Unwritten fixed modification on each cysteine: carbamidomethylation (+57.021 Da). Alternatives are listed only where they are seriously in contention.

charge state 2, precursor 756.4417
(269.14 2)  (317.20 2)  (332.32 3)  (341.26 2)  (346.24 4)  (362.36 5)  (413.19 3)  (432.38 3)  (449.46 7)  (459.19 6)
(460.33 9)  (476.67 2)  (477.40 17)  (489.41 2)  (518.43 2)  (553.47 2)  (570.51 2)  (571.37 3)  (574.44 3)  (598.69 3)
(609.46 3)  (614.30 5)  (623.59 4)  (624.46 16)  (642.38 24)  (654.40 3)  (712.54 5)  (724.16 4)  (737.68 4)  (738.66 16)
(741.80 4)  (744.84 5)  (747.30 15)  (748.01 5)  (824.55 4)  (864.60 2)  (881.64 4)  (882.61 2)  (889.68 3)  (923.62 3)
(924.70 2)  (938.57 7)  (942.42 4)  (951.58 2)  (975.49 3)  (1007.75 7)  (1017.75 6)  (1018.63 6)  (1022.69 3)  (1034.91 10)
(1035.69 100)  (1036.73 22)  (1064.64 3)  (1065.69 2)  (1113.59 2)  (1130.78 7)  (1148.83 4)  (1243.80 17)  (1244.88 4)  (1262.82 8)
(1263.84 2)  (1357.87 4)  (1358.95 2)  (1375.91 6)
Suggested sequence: K(+8)LNIPGEEQLINK(+8)
Confidence: secure
Mods: a heavy SILAC label on K1 and a heavy SILAC label on K13
Calculated monoisotopic mass: 1510.8690 Da
Error: -0.1 ppm
Cleavages seen: 8 of 12
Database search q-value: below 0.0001
Taxon: Staphylococcus aureus
Measured neutral mass: 1510.869 Da
Residues whose order the peaks leave open: Q9-I11, N12-K13
Annotated peaks: 269.14 [y2]; 449.46 [a4]; 460.33 [b4-NH3]; 477.40 [b4]; 518.43 [y9^2]; 574.44 [b5]; 623.59 [y5]; 747.30 [precursor-H2O^2]; 864.60 [y7-NH3]; 881.64 [y7]; 882.61 [y7 isotope]; 889.68 [b8]; 938.57 [y8]; 1035.69 [y9]; 1036.73 [y9 isotope]; 1148.83 [y10]; 1243.80 [b11]; 1262.82 [y11]; 1263.84 [y11 isotope]; 1375.91 [y12]

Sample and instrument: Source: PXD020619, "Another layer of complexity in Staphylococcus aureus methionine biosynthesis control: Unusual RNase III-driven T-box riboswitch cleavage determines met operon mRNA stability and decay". The analysed material came from Staphylococcus aureus subsp. aureus str. Newman. Conditions of this sample: strain: Newman; material: cells; medium: chemically defined medium without methionine; treatment: methionine addition after methionine deprivation; dose: 10 mM methionine. The enzyme used for digestion was trypsin. Low-resolution MS/MS; allow 0.5 m/z on fragment masses.